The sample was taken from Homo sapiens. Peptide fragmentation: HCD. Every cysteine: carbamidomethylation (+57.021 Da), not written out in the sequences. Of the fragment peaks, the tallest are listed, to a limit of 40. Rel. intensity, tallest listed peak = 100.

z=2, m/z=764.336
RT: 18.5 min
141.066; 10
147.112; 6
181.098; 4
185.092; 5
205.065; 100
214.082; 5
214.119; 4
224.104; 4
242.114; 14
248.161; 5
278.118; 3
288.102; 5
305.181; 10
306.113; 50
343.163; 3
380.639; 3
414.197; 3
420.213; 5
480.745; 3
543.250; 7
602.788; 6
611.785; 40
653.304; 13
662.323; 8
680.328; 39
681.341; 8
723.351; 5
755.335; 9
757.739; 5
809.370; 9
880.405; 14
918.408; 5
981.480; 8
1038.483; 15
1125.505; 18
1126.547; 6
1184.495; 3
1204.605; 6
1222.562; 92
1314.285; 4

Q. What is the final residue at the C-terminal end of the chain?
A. Lysine, i.e. K.

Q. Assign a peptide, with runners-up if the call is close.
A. M(+15.99)GTPSGTAEPYDGTK
Assignment confidence: confident, 99%

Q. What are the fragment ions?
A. 141.066 b2-64, 147.112 y1, 185.092 internal-PS, 205.065 b2, 242.114 b3-64, 248.161 y2, 278.118 a3, 288.102 b3-18, 305.181 y3, 306.113 b3, 343.163 internal-GTPS, 414.197 internal-PSGTA, 420.213 y4, 611.785 y12^2, 653.304 y13-18^2, 662.323 y6-18, 680.328 y6, 755.335 precursor-18^2, 809.370 y7, 880.405 y8, 1038.483 y10, 1125.505 y11, 1222.562 y12

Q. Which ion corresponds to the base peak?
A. The m/z 205.065 peak is b2, meaning the first 2 residues (MG), charge 1+.

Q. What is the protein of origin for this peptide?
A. BSD domain-containing protein 1 (BSDC1, Q9NW68), residues 105 to 119.

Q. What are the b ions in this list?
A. b2 and b3.

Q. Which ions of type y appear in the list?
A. y1, y2, y3, y4, y6, y7, y8, y10, y11 and y12.